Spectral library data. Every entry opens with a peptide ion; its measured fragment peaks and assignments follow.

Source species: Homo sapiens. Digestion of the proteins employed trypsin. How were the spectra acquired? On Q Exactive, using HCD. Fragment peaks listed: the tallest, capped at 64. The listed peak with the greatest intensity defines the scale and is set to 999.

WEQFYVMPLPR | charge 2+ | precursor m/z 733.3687
101.071 237 imm. Q
102.055 160 imm. E
104.053 86 imm. M
110.072 285
120.081 261 imm. F
129.102 245
130.065 216
132.081 77
136.076 630 imm. Y
147.113 68
159.092 597 imm. W
170.060 278
171.076 155
175.119 156 y1+
201.087 68
216.102 229
219.080 306
225.102 95
233.095 122
243.134 75
247.075 200
248.139 90 int(QF-CO)
255.145 171 y2-NH3+
258.108 84 int(EQ)
261.090 176
271.107 102
272.173 126 y2+
276.134 82 int(QF)
288.134 179 a2+
299.103 152
303.879 75
316.129 332 b2+
347.192 77
422.170 80
427.161 139 b3-NH3+
444.187 210 b3+
465.283 78 y4-NH3+
482.308 593 y4+
517.287 83
566.802 163
574.230 86 b4-NH3+
579.282 75
588.326 65
591.255 76 b4+
613.348 595 y5+
662.325 84
685.375 177
708.322 116
712.416 661 y6+
724.855 138 parent-NH3++
757.407 87
813.901 75
821.406 136
849.917 100
875.479 999 y7+
904.474 69
968.474 80
991.507 155
1022.548 859 y8+
1055.505 119
1133.584 180 y9-NH3+
1150.607 645 y9+
1279.649 271 y10+
1297.630 71
Estimated probability: 0.99

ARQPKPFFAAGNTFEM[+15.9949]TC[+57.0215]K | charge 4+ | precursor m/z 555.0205
102.055 64 imm. E
120.081 999 imm. F
129.066 71 int(AG)
129.102 295 y1-H2O+
130.086 98 y1-NH3+
131.118 56
133.043 72 imm. C(cam)
147.113 198 y1+
174.055 64
185.165 245
199.144 222
200.103 77 int(AAG)
213.160 204
216.134 57
217.133 134 int(PF-CO)
221.128 74
228.145 95 b2+
245.128 128 int(PF)
272.070 91
275.208 61
304.165 75
307.143 161 y2+
343.106 119
355.234 131
356.204 151 b3+
372.225 69
385.154 56
392.195 71 int(PFF)
408.190 185 y3+
454.302 72
463.232 59 int(PFFA)
470.283 77
486.774 90 b8++
491.227 90 y4-CH4SO+
496.600 85
496.934 89
508.293 82
522.292 195 b9++
533.264 93
557.809 114 b10++
581.352 201 b5+
586.317 119 b11++
602.259 163
620.270 235 y5-CH4SO+
633.299 90
638.383 78
643.343 239 b12++
666.257 153 y5-H2O+
676.346 75
680.371 225
684.268 474 y5+
684.860 125 b13-H2O++
685.354 88 b13-NH3++
693.867 76 b13++
700.398 236
725.421 140
767.336 112 y6-CH4SO+
779.439 139
807.398 73
831.337 179 y6+
849.530 103
881.408 56
882.410 153
1065.525 67
Estimated probability: 0.99

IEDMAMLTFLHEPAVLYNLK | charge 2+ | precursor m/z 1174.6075
129.102 149 y1-H2O+
130.086 94 y1-NH3+
136.076 140 imm. Y
147.113 186 y1+
215.139 102 a2+
243.134 129 b2+
260.197 233 y2+
267.109 77 int(HE)
278.113 135 int(YN)
318.112 183 int(DMA)
357.213 143 y3-NH3+
358.160 527 b3+
374.239 346 y3+
376.117 78 int(EDM)
391.197 144 int(LYN)
413.204 81
429.144 118
447.154 249 int(EDMA)
449.152 103 int(DMAM)
489.201 93 b4+
532.243 93 a5+
537.303 371 y4+
560.237 341 b5+
562.237 84
578.194 167
598.252 76
615.280 98
628.305 173
647.351 109
650.386 313 y5+
663.283 69 a6+
691.278 288 b6+
741.395 76
749.453 102 y6+
771.441 72
774.309 87
790.341 88
804.361 83 b7+
872.429 77
887.399 111 b8-H2O+
894.988 69 y15++
895.477 106
900.522 70 y8-NH3+
917.544 999 y8+
996.529 72
1008.552 95
1028.576 78 y9-H2O+
1034.464 92 b9-H2O+
1037.540 86
1046.587 322 y9+
1052.477 74 b9+
1166.101 75 parent-NH3++
1179.560 81
1183.646 619 y10+
1296.730 295 y11+
1302.623 148 b11+
1398.743 71
1431.663 300 b12+
1443.798 272 y12+
1544.846 387 y13+
1657.932 167 y14+
1698.822 147 b15+
1788.970 99 y15+
1811.912 87 b16+
Estimated probability: 0.99

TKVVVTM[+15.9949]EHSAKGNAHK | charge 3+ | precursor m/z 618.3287
110.071 45 imm. H
112.100 20
129.102 999 y1-H2O+
130.086 28 y1-NH3+
145.017 20
145.707 19
147.112 87 y1+
148.951 18
171.149 101 int(VV-CO)
183.149 21
185.128 37
199.144 70 int(VV)
207.934 66
207.945 67
212.139 93 b2-H2O+
230.150 343 b2+
256.165 124
284.171 79 y2+
298.211 26 int(VVV)
303.877 65
311.207 91 b3-H2O+
329.218 255 b3+
333.176 39
355.211 20 y3+
355.234 36
419.195 30
428.284 45 b4+
428.666 19
433.902 20
446.260 44
475.252 23 y9++
505.798 19
526.273 41 y5+
584.978 46
591.322 20
596.998 21 parent-CH4SO+++
600.332 105
631.812 108 y12-CH4SO++
640.293 25
649.300 33
654.367 28 y6+
663.813 176 y12++
681.349 164 y13-CH4SO++
686.748 21
689.827 92
698.832 22
704.341 87 y13-H2O++
713.348 229 y13++
721.869 24
722.383 22
725.865 19
730.884 170 y14-CH4SO++
739.361 85
753.876 83 y14-H2O++
762.881 408 y14++
771.409 31
771.910 40
780.415 296 y15-CH4SO++
803.408 42 y15-H2O++
809.663 20
812.417 527 y15++
913.538 20
949.494 39 y9+
Estimated probability: 0.99

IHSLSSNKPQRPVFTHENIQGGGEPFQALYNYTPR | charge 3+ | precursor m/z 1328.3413
110.071 130 imm. H
147.627 469
147.664 525
147.701 364
166.061 188
234.123 131
251.150 501 b2+
272.171 225 y2+
320.172 101 b3-H2O+
332.157 98
338.182 240 b3+
373.219 118 y3+
433.255 123 b4-H2O+
650.324 194 y5+
739.373 116 b7+
813.387 250 y6+
867.467 375 b8+
915.490 156 b16++
915.993 194 b16++ isotope
926.471 146 y7+
980.012 266 b17++
997.509 181 y8+
1037.033 348 b18++
1079.577 182
1093.575 389 b19++
1125.566 132 y9+
1146.545 134
1149.100 94 b20-NH3++
1157.604 368 b20++
1158.106 645 b20++ isotope
1186.116 118 b21++
1215.125 155
1239.281 92
1243.635 150
1244.957 114 y33+++
1245.288 555
1248.675 134 b11+
1290.645 95 y34+++
1290.975 439
1299.152 118 b24-NH3++
1307.660 498 b24++
1308.159 943 b24++ isotope
1313.995 295
1316.663 92
1316.993 269
1322.333 104 parent-H2O+++
1322.669 999 parent-NH3+++
1368.664 167
1369.688 866 y11+
1430.219 105
1494.252 161
1529.768 118
1555.746 99 y13+
1558.774 356 y27++
1559.270 955 y27++ isotope
1586.311 141
1612.774 149 y14+
1669.797 394 y15+
1680.335 121
1723.854 176
1767.375 260
1797.858 255 y16+
1823.918 133
1867.435 417
Estimated probability: 0.99